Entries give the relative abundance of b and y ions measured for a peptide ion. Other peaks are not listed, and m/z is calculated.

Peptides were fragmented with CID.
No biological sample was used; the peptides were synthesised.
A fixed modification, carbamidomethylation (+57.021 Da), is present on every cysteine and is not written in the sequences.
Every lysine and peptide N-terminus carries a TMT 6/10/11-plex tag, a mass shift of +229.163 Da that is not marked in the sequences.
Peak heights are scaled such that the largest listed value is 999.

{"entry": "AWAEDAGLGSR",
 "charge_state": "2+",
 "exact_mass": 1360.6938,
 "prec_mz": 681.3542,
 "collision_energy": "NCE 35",
 "mz_array": [301.207, 487.287, 489.278, 558.324, 560.315, 675.342, 687.366, 802.393, 804.385, 873.430, 875.422, 930.452, 1043.536, 1061.501, 1100.557, 1187.589],
 "intensity_array": [100, 110, 20, 90, 999, 70, 60, 809, 80, 40, 110, 90, 70, 170, 30, 30],
 "ann": ["b(1)+", "b(2)+", "y(5)+", "b(3)+", "y(6)+", "y(7)+", "b(4)+", "b(5)+", "y(8)+", "b(6)+", "y(9)+", "b(7)+", "b(8)+", "y(10)+", "b(9)+", "b(10)+"]}

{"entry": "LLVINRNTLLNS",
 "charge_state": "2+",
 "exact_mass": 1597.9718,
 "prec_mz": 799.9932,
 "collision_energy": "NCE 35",
 "mz_array": [343.254, 456.338, 526.843, 555.407, 577.366, 633.908, 668.491, 690.450, 747.472, 782.534, 931.496, 1044.580, 1143.648, 1256.732, 1379.894],
 "intensity_array": [375, 375, 125, 500, 250, 375, 250, 999, 999, 500, 250, 375, 375, 375, 125],
 "ann": ["b(1)+", "b(2)+", "b(7)++", "b(3)+", "b(8)++", "b(9)++", "b(4)+", "b(10)++", "b(11)++", "b(5)+", "y(8)+", "y(9)+", "y(10)+", "y(11)+", "b(10)+"]}

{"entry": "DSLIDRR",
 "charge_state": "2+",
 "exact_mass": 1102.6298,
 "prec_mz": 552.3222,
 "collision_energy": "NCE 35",
 "mz_array": [175.119, 331.220, 345.197, 380.227, 432.229, 446.247, 465.266, 545.313, 559.331, 658.397, 759.447, 773.424, 929.525],
 "intensity_array": [310, 579, 599, 100, 30, 40, 190, 220, 20, 50, 390, 999, 529],
 "ann": ["y(1)+", "y(2)+", "b(1)+", "y(6)++", "b(2)+", "y(3)+", "b(6)++", "b(3)+", "y(4)+", "b(4)+", "y(6)+", "b(5)+", "b(6)+"]}

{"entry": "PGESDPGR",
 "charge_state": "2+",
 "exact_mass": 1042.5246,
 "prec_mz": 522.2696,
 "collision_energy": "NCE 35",
 "mz_array": [175.119, 329.193, 330.651, 513.287, 715.346],
 "intensity_array": [40, 799, 120, 20, 999],
 "ann": ["y(1)+", "y(3)+", "y(6)++", "b(3)+", "b(5)+"]}

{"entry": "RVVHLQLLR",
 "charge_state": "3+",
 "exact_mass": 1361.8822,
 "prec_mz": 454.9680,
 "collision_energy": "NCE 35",
 "mz_array": [175.119, 193.639, 243.174, 288.203, 321.719, 361.237, 386.271, 390.248, 401.287, 417.779, 439.782, 481.809, 485.340, 489.316, 529.346, 538.351, 584.408, 594.893, 642.430, 721.467, 779.489],
 "intensity_array": [110, 20, 10, 20, 50, 130, 30, 50, 70, 80, 999, 400, 10, 20, 210, 420, 20, 250, 140, 30, 20],
 "ann": ["y(1)+", "b(1)++", "b(2)++", "y(2)+", "y(5)++", "b(4)++", "b(1)+", "y(6)++", "y(3)+", "b(5)++", "y(7)++", "b(6)++", "b(2)+", "y(8)++", "y(4)+", "b(7)++", "b(3)+", "b(8)++", "y(5)+", "b(4)+", "y(6)+"]}

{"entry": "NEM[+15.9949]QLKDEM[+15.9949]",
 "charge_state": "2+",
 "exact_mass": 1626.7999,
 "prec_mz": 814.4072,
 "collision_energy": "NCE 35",
 "mz_array": [344.213, 473.256, 504.765, 578.283, 609.849, 620.291, 642.804, 667.363, 731.884, 748.350, 767.381, 861.434, 880.465, 1008.523, 1155.559, 1284.601, 1333.719],
 "intensity_array": [34, 146, 22, 112, 191, 45, 11, 999, 595, 123, 67, 56, 22, 22, 56, 22, 11],
 "ann": ["b(1)+", "b(2)+", "y(6)++", "y(7)++", "b(6)++", "b(3)+", "y(8)++", "b(7)++", "b(8)++", "b(4)+", "y(4)+", "b(5)+", "y(5)+", "y(6)+", "y(7)+", "y(8)+", "b(7)+"]}

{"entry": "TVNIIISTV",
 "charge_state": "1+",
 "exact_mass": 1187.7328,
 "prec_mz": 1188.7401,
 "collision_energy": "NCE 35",
 "mz_array": [430.286, 544.329, 657.413, 770.497, 883.581, 970.613, 1071.661],
 "intensity_array": [50, 250, 470, 919, 999, 460, 140],
 "ann": ["b(2)+", "b(3)+", "b(4)+", "b(5)+", "b(6)+", "b(7)+", "b(8)+"]}

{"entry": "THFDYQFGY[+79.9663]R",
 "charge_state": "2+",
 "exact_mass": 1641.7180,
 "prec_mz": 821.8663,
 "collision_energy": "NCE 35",
 "mz_array": [331.218, 375.652, 418.149, 457.184, 468.277, 475.170, 511.251, 584.785, 588.232, 613.296, 615.345, 622.238, 656.761, 730.372, 734.810, 750.297, 893.435, 913.360, 1021.494, 1028.387, 1168.562, 1175.456, 1225.584, 1312.515, 1468.614],
 "intensity_array": [50, 20, 20, 80, 80, 70, 20, 10, 10, 40, 130, 120, 60, 999, 70, 330, 60, 989, 120, 130, 100, 130, 70, 110, 70],
 "ann": ["b(1)+", "y(5)++", "y(2)+", "y(6)++", "b(2)+", "y(3)+", "b(6)++", "b(7)++", "y(8)++", "b(8)++", "b(3)+", "y(4)+", "y(9)++", "b(4)+", "b(9)++", "y(5)+", "b(5)+", "y(6)+", "b(6)+", "y(7)+", "b(7)+", "y(8)+", "b(8)+", "y(9)+", "b(9)+"]}

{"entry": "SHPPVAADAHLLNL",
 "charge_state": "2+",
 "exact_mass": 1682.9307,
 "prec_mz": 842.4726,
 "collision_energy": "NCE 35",
 "mz_array": [317.202, 445.258, 454.261, 472.313, 502.772, 538.290, 551.314, 606.820, 609.372, 648.367, 663.362, 680.409, 684.375, 719.904, 747.435, 776.925, 795.436, 818.472, 866.473, 889.509, 937.510, 1004.536, 1075.573, 1133.631, 1212.632, 1230.684, 1367.743],
 "intensity_array": [30, 10, 200, 50, 70, 150, 30, 819, 50, 10, 899, 140, 20, 679, 60, 999, 30, 60, 20, 50, 30, 360, 200, 20, 60, 200, 20],
 "ann": ["b(1)+", "b(7)++", "b(2)+", "y(4)+", "b(8)++", "b(9)++", "b(3)+", "b(10)++", "y(5)+", "b(4)+", "b(11)++", "y(6)+", "y(13)++", "b(12)++", "b(5)+", "b(13)++", "y(7)+", "b(6)+", "y(8)+", "b(7)+", "y(9)+", "b(8)+", "b(9)+", "y(11)+", "b(10)+", "y(12)+", "y(13)+"]}

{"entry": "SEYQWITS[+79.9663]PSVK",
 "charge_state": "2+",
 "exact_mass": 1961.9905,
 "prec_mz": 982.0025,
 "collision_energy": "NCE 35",
 "mz_array": [317.202, 376.276, 446.245, 464.241, 475.344, 520.783, 562.376, 609.308, 613.823, 659.429, 737.367, 759.384, 823.905, 826.427, 927.475, 1036.530, 1040.559, 1137.578, 1226.638, 1304.576, 1354.697, 1401.629, 1517.760, 1587.729],
 "intensity_array": [33, 422, 78, 22, 89, 22, 44, 89, 22, 999, 255, 33, 89, 133, 144, 344, 33, 100, 67, 22, 22, 22, 11, 55],
 "ann": ["b(1)+", "y(1)+", "b(2)+", "y(6)++", "y(2)+", "y(7)++", "y(3)+", "b(3)+", "y(8)++", "y(4)+", "b(4)+", "y(10)++", "y(11)++", "y(5)+", "y(6)+", "b(6)+", "y(7)+", "b(7)+", "y(8)+", "b(8)+", "y(9)+", "b(9)+", "y(10)+", "b(11)+"]}

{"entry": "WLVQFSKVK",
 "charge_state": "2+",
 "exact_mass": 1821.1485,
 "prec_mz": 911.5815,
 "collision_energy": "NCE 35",
 "mz_array": [376.276, 416.250, 475.344, 529.334, 533.855, 597.884, 628.402, 647.418, 674.413, 703.960, 723.947, 756.461, 832.602, 919.634, 990.561, 1066.703, 1194.761, 1293.829, 1347.819, 1406.914, 1446.887],
 "intensity_array": [687, 500, 125, 833, 104, 291, 999, 125, 354, 395, 270, 895, 895, 520, 229, 937, 874, 728, 229, 645, 770],
 "ann": ["y(1)+", "b(1)+", "y(2)+", "b(2)+", "y(5)++", "y(6)++", "b(3)+", "y(7)++", "b(7)++", "y(8)++", "b(8)++", "b(4)+", "y(3)+", "y(4)+", "b(6)+", "y(5)+", "y(6)+", "y(7)+", "b(7)+", "y(8)+", "b(8)+"]}

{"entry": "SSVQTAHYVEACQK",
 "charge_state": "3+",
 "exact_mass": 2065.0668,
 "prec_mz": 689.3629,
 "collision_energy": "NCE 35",
 "mz_array": [376.276, 404.234, 470.756, 503.303, 504.334, 552.288, 563.792, 601.822, 631.361, 632.321, 664.365, 666.343, 667.840, 701.862, 718.364, 732.409, 735.402, 781.877, 803.446, 831.927, 845.906, 864.445, 875.443, 940.505, 963.513, 1103.568, 1126.576, 1202.637, 1263.635],
 "intensity_array": [244, 23, 999, 46, 186, 999, 35, 662, 70, 267, 418, 813, 325, 279, 35, 81, 383, 139, 500, 23, 163, 569, 12, 93, 453, 12, 174, 12, 23],
 "ann": ["y(1)+", "b(2)+", "b(7)++", "b(3)+", "y(2)+", "b(8)++", "y(7)++", "b(9)++", "b(4)+", "y(8)++", "y(3)+", "b(10)++", "y(9)++", "b(11)++", "y(10)++", "b(5)+", "y(4)+", "b(12)++", "b(6)+", "y(12)++", "b(13)++", "y(5)+", "y(13)++", "b(7)+", "y(6)+", "b(8)+", "y(7)+", "b(9)+", "y(8)+"]}